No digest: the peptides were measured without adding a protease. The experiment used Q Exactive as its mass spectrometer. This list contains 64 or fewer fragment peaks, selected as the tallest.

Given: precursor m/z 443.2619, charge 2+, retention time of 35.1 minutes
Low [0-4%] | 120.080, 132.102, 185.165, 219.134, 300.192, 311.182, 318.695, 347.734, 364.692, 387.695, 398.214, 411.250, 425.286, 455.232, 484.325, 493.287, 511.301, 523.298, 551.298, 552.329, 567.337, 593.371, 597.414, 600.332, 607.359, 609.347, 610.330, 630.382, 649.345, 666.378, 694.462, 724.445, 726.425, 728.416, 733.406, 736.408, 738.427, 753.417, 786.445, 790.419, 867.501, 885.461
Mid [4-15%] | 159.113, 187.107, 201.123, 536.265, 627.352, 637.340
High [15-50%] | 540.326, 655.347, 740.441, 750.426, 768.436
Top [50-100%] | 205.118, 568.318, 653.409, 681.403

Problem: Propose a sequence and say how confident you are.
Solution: GPRSGLISV - 99%

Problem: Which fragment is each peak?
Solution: 681.403 b7; 653.409 a7; 568.318 b6; 205.118 y2; 768.436 b8; 540.326 a6; 750.426 b8-H2O; 740.441 a8; 187.107 y2-H2O; 201.123 IS internal; 311.182 b3; 455.232 b5; 511.301 PRSGL internal; 398.214 b4; 551.298 b6-NH3; 300.192 y3-H2O

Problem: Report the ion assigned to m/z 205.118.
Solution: At m/z 205.118: y2, corresponding to the last 2 residues (SV), charge 1+.